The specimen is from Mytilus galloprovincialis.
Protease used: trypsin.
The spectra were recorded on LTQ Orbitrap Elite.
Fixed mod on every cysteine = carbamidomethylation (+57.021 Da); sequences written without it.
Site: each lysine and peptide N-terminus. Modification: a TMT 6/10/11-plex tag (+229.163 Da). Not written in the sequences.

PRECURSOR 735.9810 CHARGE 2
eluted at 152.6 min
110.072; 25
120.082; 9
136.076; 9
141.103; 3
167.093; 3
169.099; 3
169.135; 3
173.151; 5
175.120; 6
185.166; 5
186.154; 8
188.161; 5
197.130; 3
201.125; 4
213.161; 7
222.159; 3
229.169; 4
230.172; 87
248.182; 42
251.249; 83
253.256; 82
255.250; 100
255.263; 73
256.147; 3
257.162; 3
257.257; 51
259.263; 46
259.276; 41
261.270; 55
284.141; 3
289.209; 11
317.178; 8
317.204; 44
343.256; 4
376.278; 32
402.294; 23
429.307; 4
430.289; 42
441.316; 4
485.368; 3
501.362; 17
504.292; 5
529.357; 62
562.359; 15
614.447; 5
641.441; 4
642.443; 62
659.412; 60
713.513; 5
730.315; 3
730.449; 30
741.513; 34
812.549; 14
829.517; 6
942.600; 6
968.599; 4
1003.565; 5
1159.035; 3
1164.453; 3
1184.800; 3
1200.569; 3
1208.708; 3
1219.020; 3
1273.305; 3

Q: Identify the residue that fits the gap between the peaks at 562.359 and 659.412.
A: The step is 97.053; proline (P) has residue mass 97.053 and matches it.

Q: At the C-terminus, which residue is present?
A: K, that is, lysine.

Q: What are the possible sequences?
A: SIVLVAPWK, probability 0.99

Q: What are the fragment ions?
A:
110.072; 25 ?
120.082; 9 ?
136.076; 9 ?
141.103; 3 ?
167.093; 3 ?
169.099; 3 ?
169.135; 3 ?
173.151; 5 ?
175.120; 6 ?
185.166; 5 ?
186.154; 8 ?
188.161; 5 ?
197.130; 3 ?
201.125; 4 ?
213.161; 7 ?
222.159; 3 ?
229.169; 4 ?
230.172; 87 tag ion
248.182; 42 ?
251.249; 83 ?
253.256; 82 ?
255.250; 100 ?
255.263; 73 ?
256.147; 3 ?
257.162; 3 ?
257.257; 51 ?
259.263; 46 ?
259.276; 41 ?
261.270; 55 ?
284.141; 3 ?
289.209; 11 a1
317.178; 8 ?
317.204; 44 b1
343.256; 4 ?
376.278; 32 y1
402.294; 23 a2
429.307; 4 ?
430.289; 42 b2
441.316; 4 ?
485.368; 3 ?
501.362; 17 a3
504.292; 5 ?
529.357; 62 b3
562.359; 15 y2
614.447; 5 a4
641.441; 4 ?
642.443; 62 b4
659.412; 60 y3
713.513; 5 a5
730.315; 3 ?
730.449; 30 y4
741.513; 34 b5
812.549; 14 b6
829.517; 6 y5
942.600; 6 y6
968.599; 4 ?
1003.565; 5 ?
1159.035; 3 ?
1164.453; 3 ?
1184.800; 3 ?
1200.569; 3 ?
1208.708; 3 ?
1219.020; 3 ?
1273.305; 3 ?

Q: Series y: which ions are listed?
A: y1, y2, y3, y4, y5 and y6.